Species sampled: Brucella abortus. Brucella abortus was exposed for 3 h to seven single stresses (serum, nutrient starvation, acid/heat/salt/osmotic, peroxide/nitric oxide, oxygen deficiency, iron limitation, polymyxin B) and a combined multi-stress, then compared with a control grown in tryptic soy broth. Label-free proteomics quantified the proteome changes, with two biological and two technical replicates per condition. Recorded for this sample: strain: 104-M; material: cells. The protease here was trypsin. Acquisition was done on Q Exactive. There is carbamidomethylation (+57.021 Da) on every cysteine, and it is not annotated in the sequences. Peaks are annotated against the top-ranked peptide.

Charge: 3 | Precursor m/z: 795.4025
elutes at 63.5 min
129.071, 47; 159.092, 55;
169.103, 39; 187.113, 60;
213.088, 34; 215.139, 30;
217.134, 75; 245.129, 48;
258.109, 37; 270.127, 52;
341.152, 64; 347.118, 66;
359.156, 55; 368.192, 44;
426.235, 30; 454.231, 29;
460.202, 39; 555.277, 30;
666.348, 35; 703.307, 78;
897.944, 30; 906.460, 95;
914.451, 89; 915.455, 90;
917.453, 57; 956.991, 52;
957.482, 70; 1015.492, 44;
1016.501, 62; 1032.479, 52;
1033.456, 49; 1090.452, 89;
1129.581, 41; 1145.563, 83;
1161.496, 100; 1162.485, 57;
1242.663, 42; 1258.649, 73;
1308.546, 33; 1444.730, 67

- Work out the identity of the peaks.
  * 906.460 = y15++
* 1145.563 = y9
* 1258.649 = y10
* 1444.730 = y11
* 917.453 = y7
* 359.156 = b4
* 159.092 = imm(W)
* 1032.479 = y8
* 956.991 = y16++
* 368.192 = internal PAAQ
* 258.109 = b3
* 666.348 = y5
* 897.944 = y15-NH3++
* 555.277 = b6-H2O
* 454.231 = b5-H2O

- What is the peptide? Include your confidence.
  1. AGETITPAAQWLLDNHYQIDK: confident

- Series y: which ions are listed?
  y5, y7, y8, y9, y10, y11, y15 and y16.